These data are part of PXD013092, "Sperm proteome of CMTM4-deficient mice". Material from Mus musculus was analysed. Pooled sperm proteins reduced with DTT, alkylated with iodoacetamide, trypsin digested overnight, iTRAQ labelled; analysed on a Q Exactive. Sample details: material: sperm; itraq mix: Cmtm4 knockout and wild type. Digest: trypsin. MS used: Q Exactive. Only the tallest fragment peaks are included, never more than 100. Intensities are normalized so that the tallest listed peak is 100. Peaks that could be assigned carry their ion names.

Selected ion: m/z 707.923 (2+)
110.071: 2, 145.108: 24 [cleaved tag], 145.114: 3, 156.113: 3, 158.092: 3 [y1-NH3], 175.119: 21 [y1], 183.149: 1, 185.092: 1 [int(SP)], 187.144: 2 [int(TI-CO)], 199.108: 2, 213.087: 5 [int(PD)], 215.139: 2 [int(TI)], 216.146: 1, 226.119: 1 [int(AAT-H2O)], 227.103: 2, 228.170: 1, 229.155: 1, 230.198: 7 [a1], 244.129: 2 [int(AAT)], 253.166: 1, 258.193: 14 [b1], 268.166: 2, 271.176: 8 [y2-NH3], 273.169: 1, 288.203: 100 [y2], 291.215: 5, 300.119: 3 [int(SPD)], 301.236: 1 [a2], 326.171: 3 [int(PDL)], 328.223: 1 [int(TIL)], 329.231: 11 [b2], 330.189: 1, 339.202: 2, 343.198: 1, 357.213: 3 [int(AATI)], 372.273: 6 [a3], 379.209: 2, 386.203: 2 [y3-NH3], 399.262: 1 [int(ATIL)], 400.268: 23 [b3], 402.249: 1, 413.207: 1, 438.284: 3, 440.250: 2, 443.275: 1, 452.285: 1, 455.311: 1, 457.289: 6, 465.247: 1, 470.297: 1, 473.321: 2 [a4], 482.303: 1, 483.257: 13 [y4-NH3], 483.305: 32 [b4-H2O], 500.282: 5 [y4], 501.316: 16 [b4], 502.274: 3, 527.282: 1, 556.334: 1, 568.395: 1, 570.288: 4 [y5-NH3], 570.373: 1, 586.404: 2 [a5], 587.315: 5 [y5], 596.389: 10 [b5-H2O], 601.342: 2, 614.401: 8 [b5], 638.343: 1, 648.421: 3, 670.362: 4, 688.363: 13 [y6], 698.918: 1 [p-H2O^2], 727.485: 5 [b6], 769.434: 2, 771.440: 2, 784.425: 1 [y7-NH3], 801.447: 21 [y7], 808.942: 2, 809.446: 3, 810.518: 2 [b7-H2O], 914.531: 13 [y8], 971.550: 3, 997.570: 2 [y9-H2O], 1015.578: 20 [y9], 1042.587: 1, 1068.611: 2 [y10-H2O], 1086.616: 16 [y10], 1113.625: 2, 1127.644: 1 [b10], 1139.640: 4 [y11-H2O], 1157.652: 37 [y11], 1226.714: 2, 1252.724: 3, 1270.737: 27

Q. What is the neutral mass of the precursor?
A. Taking the proton mass 1.00728 off the m/z and then multiplying by 2 gives 1413.831 Da.

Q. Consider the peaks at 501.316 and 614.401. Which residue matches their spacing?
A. It works out to 113.085, which fits leucine or isoleucine (L/I) (residue mass 113.084).

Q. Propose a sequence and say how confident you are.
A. (+144.10)-IAATILTSPDLR - very high, 99%

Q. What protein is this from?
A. Aspartate aminotransferase, mitochondrial (Got2, P05202), residues 326 to 337.

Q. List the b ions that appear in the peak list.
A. b1, b2, b3, b4, b5, b6 and b10.